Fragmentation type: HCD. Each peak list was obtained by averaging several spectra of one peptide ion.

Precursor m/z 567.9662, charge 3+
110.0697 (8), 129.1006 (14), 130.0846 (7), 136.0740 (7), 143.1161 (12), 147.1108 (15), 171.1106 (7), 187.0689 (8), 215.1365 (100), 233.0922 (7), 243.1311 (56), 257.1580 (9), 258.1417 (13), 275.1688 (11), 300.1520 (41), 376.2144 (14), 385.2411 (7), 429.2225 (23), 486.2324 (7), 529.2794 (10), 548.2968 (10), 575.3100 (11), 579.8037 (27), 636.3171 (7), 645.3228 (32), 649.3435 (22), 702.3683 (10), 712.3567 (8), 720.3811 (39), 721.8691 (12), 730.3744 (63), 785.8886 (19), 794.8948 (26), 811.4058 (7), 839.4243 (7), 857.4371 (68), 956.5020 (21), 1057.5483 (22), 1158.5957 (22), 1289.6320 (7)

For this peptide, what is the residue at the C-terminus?
Residue: lysine (K).

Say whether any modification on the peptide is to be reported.
No modification to report.

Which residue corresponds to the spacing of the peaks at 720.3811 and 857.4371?
The difference is 137.0560, which corresponds to histidine (H), residue mass 137.0589.

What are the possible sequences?
IEGLMTTVHATTATQK - confident, 99%

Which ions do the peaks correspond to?
y1+	147.1108
y2+	275.1688
y3+	376.2144
y5+	548.2968
y6+	649.3435
y7+	720.3811
y8+	857.4371
y8++	429.2225
y9+	956.5020
y10+	1057.5483
y10++	529.2794
y11+	1158.5957
y11++	579.8037
y12+	1289.6320
y14++	730.3744
y15++	794.8948
b2+	243.1311
b3+	300.1520
b6+	645.3228
y1-H2O+	129.1006
y1-NH3+	130.0846
y2-H2O+	257.1580
y2-NH3+	258.1417
y7-H2O+	702.3683
y8-H2O+	839.4243
y12-H2O++	636.3171
y15-H2O++	785.8886
a2+	215.1365
internal-GL-CO	143.1161
internal-GL	171.1106
internal-EG	187.0689
internal-MT	233.0922
imm(H)	110.0697

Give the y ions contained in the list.
y1, y2, y3, y5, y6, y7, y8, y9, y10, y11, y12, y14 and y15.

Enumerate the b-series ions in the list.
b2, b3 and b6.

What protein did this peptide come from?
Glyceraldehyde-3-phosphate dehydrogenase A (gapA, P0A9B2), residues 169 to 184.